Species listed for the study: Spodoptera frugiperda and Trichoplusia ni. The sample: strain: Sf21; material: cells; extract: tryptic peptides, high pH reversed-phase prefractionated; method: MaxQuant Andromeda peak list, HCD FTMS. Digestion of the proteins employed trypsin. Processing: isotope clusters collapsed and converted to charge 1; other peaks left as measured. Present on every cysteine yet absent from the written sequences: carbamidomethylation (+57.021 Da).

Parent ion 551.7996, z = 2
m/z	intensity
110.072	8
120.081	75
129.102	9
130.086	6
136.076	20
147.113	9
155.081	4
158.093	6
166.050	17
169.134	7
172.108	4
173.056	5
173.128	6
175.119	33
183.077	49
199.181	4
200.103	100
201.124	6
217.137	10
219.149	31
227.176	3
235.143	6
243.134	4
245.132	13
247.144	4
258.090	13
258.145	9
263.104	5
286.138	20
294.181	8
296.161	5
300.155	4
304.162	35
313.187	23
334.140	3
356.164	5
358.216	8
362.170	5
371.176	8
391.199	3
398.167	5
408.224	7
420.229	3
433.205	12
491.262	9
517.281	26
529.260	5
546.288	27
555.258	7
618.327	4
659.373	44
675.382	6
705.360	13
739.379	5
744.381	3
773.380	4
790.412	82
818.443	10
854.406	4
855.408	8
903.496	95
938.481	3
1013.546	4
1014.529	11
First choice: AQLMLLEER
Conf.: almost certain
Could also be: none in contention
Theoretical neutral mass: 1101.5852 Da | Precursor error: -0.5 ppm | Explained intensity: 59% | Bond coverage: 7 of 8 | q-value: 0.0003 | Residues whose order the peaks leave open: A1-Q2
Interpreted peaks: {"b2": 200.103, "y7": 903.496, "y6": 790.412, "b2-NH3": 183.077, "y5": 659.373, "y2": 304.162, "y1": 175.119, "y4": 546.288, "b3": 313.187, "int LM": 245.132, "y3": 433.205, "y8-NH3": 1014.529, "int LM-CO": 217.137, "int LML": 358.216, "y1-NH3": 158.093, "b3-NH3": 296.161, "y4-NH3": 529.260, "a2": 172.108, "int LL-CO": 199.181, "y6-NH3": 773.380, "y8-H2O": 1013.546, "int LE": 243.134, "int LL": 227.176}